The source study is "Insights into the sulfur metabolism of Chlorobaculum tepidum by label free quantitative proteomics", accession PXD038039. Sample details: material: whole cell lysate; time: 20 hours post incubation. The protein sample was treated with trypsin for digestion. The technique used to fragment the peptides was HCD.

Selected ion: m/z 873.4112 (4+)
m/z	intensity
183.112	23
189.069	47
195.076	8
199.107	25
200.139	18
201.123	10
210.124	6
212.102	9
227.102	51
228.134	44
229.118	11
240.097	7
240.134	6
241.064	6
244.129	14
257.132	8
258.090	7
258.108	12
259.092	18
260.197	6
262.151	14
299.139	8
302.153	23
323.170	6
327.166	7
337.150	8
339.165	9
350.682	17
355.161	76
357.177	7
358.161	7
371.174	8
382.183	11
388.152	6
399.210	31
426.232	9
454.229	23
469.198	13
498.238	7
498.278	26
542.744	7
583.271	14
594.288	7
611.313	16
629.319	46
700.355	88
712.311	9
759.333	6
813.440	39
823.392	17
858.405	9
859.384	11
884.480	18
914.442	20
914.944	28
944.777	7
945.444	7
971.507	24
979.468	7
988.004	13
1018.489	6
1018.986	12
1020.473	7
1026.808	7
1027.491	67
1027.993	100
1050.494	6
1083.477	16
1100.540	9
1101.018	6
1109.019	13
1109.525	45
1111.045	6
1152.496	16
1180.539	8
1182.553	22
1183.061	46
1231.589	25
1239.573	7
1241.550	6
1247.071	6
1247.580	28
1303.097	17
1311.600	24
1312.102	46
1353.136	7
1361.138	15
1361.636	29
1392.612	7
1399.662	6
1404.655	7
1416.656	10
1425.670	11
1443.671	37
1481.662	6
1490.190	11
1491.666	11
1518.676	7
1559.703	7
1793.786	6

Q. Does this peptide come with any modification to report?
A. No, nothing to report.

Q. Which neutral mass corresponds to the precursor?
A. Computed: 3489.616 Da. Method: (m/z − 1.00728) × 4.

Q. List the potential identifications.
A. GMLNPEQVEEFYPELRDPDMESAIAMVHSR
Confidence in the match: 0.99

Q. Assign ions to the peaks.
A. 262.151 (y2), 399.210 (y3), 498.278 (y4), 629.319 (y5), 700.355 (y6), 350.682 (y6 2+), 813.440 (y7), 884.480 (y8), 971.507 (y9), 1100.540 (y10), 1231.589 (y11), 1443.671 (y13), 914.442 (y16 2+), 1027.491 (y18 2+), 1109.019 (y19 2+), 1182.553 (y20 2+), 1247.071 (y21 2+), 1311.600 (y22 2+), 1361.138 (y23 2+), 189.069 (b2), 302.153 (b3), 382.183 (y3-NH3), 611.313 (y5-H2O), 1425.670 (y13-H2O), 1018.489 (y18-H2O 2+), 1018.986 (y18-NH3 2+), 1303.097 (y22-NH3 2+), 1416.656 (y24-NH3 2+), 337.150 (int. PEQ-H2O), 339.165 (int. EQV-H2O), 355.161 (int. PEQ), 357.177 (int. EQV), 358.161 (int. VEE), 454.229 (int. LNPE), 583.271 (int. PEQVE), 712.311 (int. PEQVEE), 914.944 (y16 2+ iso1), 1027.993 (y18 2+ iso1), 1183.061 (y20 2+ iso1), 1312.102 (y22 2+ iso1), 1361.636 (y23 2+ iso1)

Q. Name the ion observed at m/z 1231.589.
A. The annotation at m/z 1231.589 is y11, which stands for the last 11 residues (MESAIAMVHSR), charge 1+.

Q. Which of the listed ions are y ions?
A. y2, y3, y4, y5, y6, y7, y8, y9, y10, y11, y13, y16, y18, y19, y20, y21, y22 and y23.

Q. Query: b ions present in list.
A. b2 and b3.